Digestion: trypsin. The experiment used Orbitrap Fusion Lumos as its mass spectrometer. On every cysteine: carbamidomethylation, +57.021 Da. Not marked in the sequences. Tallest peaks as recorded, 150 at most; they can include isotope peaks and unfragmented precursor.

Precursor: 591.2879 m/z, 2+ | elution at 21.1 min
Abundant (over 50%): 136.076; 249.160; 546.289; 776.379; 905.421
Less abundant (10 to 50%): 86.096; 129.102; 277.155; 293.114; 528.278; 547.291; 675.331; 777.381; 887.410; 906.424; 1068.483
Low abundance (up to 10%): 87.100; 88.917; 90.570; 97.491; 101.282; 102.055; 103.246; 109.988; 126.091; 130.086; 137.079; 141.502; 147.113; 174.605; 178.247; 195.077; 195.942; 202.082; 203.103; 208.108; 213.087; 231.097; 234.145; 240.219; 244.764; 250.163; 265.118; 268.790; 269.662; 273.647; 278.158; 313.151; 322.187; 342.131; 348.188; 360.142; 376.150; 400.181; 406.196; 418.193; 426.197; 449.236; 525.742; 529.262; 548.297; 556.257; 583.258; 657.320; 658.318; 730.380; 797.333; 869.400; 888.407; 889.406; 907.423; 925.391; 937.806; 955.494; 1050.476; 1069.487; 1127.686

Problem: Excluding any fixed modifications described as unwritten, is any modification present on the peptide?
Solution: No, none to report.

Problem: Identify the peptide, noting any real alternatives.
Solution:
- LYETEPTNSK (almost certain, 99%)

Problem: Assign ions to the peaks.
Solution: 86.096 = L/I immonium, 87.100 = L/I immonium iso1, 102.055 = E immonium, 129.102 = y1-H2O, 130.086 = y1-NH3, 136.076 = Y immonium, 137.079 = Y immonium iso1, 147.113 = y1, 202.082 = internal-NS, 203.103 = internal-ET-CO, 213.087 = internal-ET-H2O, 231.097 = internal-ET, 234.145 = y2, 249.160 = a2, 250.163 = a2 iso1, 265.118 = internal-YE-CO, 273.647 = y5++, 277.155 = b2, 278.158 = b2 iso1, 293.114 = internal-YE, 313.151 = internal-PTN, 342.131 = internal-ETE-H2O, 348.188 = y3, 360.142 = internal-ETE, 400.181 = internal-PTNS, 406.196 = b3, 449.236 = y4, 525.742 = y9-H2O++, 528.278 = y5-H2O, 529.262 = y5-NH3, 546.289 = y5, 547.291 = y5 iso1, 548.297 = y5 iso2, 657.320 = y6-H2O, 658.318 = y6-H2O iso1, 675.331 = y6, 776.379 = y7, 777.381 = y7 iso1, 887.410 = y8-H2O, 888.407 = y8-H2O iso1, 889.406 = y8-H2O iso2, 905.421 = y8, 906.424 = y8 iso1, 907.423 = y8 iso2, 1050.476 = y9-H2O, 1068.483 = y9, 1069.487 = y9 iso1

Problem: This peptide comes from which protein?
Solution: Uncharacterized protein (CUB97_02320, A0A2M8M7M4), residues 203 to 212; it is shared, with other genes numbering 11.

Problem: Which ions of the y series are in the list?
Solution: y1, y2, y3, y4, y5, y6, y7, y8 and y9.

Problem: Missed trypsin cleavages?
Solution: Zero.